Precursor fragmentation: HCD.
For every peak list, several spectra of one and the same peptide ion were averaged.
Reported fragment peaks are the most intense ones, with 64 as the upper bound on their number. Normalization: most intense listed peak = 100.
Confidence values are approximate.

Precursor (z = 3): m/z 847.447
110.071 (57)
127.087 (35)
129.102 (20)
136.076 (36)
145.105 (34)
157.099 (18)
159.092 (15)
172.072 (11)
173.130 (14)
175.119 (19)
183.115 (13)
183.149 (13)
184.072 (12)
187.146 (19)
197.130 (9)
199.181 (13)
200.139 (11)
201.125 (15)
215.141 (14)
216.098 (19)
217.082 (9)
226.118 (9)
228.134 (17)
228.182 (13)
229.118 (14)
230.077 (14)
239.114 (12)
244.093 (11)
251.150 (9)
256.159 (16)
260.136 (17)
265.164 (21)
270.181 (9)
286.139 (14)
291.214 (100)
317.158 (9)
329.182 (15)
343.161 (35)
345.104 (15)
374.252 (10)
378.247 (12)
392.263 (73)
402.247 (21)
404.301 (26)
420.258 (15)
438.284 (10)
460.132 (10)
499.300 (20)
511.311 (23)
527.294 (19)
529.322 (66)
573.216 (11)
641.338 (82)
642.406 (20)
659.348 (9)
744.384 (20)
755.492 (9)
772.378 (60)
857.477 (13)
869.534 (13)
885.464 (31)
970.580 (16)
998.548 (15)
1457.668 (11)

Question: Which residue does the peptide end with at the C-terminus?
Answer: Lysine [K].

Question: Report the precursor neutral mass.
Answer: 2539.319 Da = 3 × (m/z − 1.00728).

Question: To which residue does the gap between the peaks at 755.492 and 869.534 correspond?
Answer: That is a gap of 114.042, so it matches asparagine (N) (residue mass 114.043).

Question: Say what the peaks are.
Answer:
- y1, 291.214
- y2, 392.263
- y3, 529.322
- y3^2, 265.164
- y4, 642.406
- y5, 755.492
- y5^2, 378.247
- y6, 869.534
- y7, 970.580
- b1, 260.136
- b2, 317.158
- b4, 527.294
- b5, 641.338
- b6, 772.378
- b7, 885.464
- b8, 998.548
- b13, 1457.668
- y2-18, 374.252
- y3-18, 511.311
- y3-18^2, 256.159
- a4, 499.300
- a6, 744.384
- a7, 857.477
- internal LT-28, 187.146
- internal LT-18, 197.130
- internal LN-28, 200.139
- internal LD-28, 201.125
- internal LT, 215.141
- internal TN, 216.098
- internal LN, 228.134
- internal LD, 229.118
- internal DGG, 230.077
- internal HT, 239.114
- internal IH, 251.150
- internal GDL, 286.139
- internal LTN, 329.182
- internal GGDL, 343.161
- internal DDGG, 345.104
- immonium H, 110.071

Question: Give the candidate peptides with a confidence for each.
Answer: (+144.10)-DGPLNMILDDGGDLTNLIHTK(+144.10)
How sure: secure
Lower-ranked matches: none in contention

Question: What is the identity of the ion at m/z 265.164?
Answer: The peak at m/z 265.164 is the ion y3^2, which here means the last 3 residues (HTK), charge 2+.

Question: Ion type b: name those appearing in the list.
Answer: b1, b2, b4, b5, b6, b7, b8 and b13.